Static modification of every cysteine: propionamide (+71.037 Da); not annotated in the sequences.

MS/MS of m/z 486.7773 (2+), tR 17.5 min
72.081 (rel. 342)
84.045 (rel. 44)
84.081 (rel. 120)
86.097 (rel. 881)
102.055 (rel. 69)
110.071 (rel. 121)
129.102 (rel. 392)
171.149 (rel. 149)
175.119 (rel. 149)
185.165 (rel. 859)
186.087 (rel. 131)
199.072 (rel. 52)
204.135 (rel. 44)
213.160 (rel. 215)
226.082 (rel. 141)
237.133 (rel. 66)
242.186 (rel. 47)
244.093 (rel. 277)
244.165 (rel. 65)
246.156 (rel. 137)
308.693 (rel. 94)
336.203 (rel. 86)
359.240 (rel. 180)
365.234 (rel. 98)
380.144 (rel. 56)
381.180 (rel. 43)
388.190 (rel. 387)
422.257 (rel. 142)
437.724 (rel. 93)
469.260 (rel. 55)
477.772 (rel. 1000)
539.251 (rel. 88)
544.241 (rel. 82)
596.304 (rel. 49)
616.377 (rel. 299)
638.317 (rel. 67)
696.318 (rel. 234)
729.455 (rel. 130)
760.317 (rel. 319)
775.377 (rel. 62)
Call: ENLKEIAR
Chance of being right: 99%
Other possibilities: none
Calculated monoisotopic mass: 971.5400 Da
Precursor error: +0.1 ppm
Explained intensity: 49%
Backbone bonds with an ion: 6 of 7
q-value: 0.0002
Source protein: Methylmalonate-semialdehyde/malonate-semialdehyde dehydrogenase [acylating], mitochondrial (ALDH6A1, Q07536)
Annotated peaks: 84.05 imm. E-18, 84.08 imm. K-17, 86.10 imm. L/I, 102.06 a1, 175.12 y1, 226.08 b2-18, 242.19 internal LK, 244.09 b2, 246.16 y2, 308.69 y5^2, 359.24 y3, 365.23 y6^2, 422.26 y7^2, 477.77 precursor-18^2, 596.30 b5-18, 616.38 y5, 729.46 y6

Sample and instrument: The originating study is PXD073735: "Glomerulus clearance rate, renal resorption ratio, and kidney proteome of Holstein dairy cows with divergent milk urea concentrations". Species of origin: Bos taurus. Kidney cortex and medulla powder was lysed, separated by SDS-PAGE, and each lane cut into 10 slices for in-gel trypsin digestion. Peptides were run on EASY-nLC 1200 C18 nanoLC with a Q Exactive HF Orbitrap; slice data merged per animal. Experimental condition: strain: German Holstein; material: kidney cortex and medulla; medium: total mixed ration, 15% crude protein. Digest: trypsin. The measurements were made on Q Exactive HF.